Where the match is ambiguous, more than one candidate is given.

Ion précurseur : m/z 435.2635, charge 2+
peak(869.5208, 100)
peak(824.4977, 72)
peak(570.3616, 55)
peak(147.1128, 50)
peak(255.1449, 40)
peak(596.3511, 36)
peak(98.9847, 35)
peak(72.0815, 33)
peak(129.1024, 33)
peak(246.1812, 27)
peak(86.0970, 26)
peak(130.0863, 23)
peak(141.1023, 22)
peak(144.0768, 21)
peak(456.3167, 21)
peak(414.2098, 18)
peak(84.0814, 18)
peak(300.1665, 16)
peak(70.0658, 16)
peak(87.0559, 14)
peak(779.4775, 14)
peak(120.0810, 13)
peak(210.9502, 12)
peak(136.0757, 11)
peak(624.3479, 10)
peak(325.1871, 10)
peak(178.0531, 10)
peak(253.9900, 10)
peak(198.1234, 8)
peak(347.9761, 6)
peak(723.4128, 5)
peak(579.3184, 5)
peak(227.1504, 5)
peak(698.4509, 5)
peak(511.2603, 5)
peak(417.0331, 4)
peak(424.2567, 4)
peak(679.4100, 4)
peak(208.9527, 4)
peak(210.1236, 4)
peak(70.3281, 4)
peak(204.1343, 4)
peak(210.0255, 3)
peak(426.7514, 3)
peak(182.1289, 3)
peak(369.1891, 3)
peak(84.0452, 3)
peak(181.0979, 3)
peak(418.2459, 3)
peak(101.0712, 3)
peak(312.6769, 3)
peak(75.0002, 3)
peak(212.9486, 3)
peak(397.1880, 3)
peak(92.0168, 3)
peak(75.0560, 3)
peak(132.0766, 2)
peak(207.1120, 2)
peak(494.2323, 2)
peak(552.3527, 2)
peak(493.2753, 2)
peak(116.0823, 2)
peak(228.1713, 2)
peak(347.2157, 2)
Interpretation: [Carbamidomethyl]-NKNVPLK 0.80; else anything else 0.20
Precursor neutral mass: 868.512 Da
Fragment annotation: y1 (147.11); y4 (456.32); y5 (570.36); y6 (698.45); b2 (300.17); b3 (414.21); b6 (723.41); y1-18 (129.10); y1-17 (130.09); a1 (144.08); p-17^2 (426.75); p (869.52); int. NVPL (424.26); imm. P (70.07); imm. V (72.08); imm. K-17 (84.08); imm. L/I (86.10); imm. N (87.06)

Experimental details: Source species: Flavobacterium johnsoniae. Sample conditions: strain: CJ1827 (streptomycin-resistant derivative of ATCC 17061); material: cell lysate; medium: Casitone Yeast Extract (CYE); extract: anti-GFP co-immunoprecipitation after DSSO cross-linking. Peptides were produced with trypsin as the protease. Measured on Q Exactive Plus. Fragments with a clear isotope pattern were recalculated as singly charged ions.